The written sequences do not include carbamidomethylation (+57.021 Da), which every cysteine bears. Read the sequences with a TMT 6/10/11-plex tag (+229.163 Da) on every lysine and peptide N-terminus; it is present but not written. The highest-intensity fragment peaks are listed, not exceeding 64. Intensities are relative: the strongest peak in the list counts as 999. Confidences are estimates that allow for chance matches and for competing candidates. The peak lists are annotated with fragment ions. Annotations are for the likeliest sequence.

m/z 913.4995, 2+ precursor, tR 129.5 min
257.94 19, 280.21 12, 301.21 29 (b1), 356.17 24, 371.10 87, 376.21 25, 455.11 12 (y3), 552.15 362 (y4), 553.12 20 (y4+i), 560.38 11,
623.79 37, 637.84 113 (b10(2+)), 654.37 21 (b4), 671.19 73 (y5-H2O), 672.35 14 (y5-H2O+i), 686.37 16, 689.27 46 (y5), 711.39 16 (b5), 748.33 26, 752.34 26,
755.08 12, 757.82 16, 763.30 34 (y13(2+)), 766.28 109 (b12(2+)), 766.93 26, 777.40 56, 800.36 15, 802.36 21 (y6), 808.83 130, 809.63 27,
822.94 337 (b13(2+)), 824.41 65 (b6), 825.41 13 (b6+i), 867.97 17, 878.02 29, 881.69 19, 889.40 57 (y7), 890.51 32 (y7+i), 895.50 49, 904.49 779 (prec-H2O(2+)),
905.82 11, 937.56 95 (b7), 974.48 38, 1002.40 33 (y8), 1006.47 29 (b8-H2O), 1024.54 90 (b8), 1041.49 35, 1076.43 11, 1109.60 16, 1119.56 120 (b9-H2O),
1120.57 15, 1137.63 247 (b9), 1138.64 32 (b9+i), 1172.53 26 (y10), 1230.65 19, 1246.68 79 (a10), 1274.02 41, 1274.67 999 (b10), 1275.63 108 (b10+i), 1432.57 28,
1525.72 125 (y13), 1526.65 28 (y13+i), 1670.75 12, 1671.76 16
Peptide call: APQQGLLSLHPCLY
Confidence: very high
PTMs: only the fixed ones
Error: +4.7 ppm
Protein's organism: Homo sapiens
Measured neutral mass: 1824.984 Da

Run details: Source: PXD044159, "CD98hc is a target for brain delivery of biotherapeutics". Taxonomy: Homo sapiens. The digestion used trypsin. The mass spectrometer used was Orbitrap Fusion, with CID as the fragmentation method. Fragment m/z values are accurate only to about 0.5.